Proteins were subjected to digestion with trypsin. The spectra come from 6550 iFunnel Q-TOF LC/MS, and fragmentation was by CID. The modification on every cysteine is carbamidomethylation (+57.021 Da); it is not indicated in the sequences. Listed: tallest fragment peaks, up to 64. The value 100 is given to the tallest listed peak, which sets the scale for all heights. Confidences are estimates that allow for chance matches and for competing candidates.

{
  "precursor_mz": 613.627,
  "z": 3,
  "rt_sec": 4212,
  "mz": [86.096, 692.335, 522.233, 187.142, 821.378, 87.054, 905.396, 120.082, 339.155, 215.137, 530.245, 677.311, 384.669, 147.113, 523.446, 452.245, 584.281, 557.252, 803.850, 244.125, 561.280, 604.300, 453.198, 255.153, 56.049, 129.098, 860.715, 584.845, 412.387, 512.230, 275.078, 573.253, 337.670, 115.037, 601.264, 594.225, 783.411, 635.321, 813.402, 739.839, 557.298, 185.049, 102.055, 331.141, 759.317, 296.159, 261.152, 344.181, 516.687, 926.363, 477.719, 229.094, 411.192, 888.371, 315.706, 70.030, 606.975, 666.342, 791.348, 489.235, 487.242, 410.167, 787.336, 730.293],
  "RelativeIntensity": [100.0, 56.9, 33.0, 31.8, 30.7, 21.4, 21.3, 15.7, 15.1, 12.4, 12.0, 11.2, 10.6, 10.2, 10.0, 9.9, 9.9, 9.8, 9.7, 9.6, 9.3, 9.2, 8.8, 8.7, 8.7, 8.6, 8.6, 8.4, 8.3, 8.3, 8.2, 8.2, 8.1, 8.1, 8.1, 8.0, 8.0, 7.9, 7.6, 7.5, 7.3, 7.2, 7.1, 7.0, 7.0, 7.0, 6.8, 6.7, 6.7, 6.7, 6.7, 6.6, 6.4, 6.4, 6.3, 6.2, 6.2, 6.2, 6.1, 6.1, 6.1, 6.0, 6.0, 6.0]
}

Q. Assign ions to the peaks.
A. 147.113 (y1), 261.152 (y2), 522.233 (y4), 635.321 (y5), 692.335 (y6), 821.378 (y7), 411.192 (y7++), 215.137 (b2), 344.181 (b3), 530.245 (b5), 677.311 (b6), 791.348 (b7), 905.396 (b8), 244.125 (y2-NH3), 337.670 (y6-H2O++), 573.253 (y10-NH3++), 739.839 (y13-NH3++), 803.850 (y14-H2O++), 512.230 (b5-H2O), 888.371 (b8-NH3), 187.142 (a2), 229.094 (int(NN)), 275.078 (int(CN)), 86.096 (imm. L/I), 87.054 (imm. N), 102.055 (imm. E), 120.082 (imm. F)

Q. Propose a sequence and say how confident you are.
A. {"TLEDAFNNLEGITCNK": 0.99}

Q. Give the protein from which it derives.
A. alanine transaminase (L484_017993, W9RA79, Morus notabilis), residues 432 to 447.

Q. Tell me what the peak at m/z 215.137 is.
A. Ion: b2. m/z: 215.137. Corresponds to the first 2 residues (TL), charge 1+.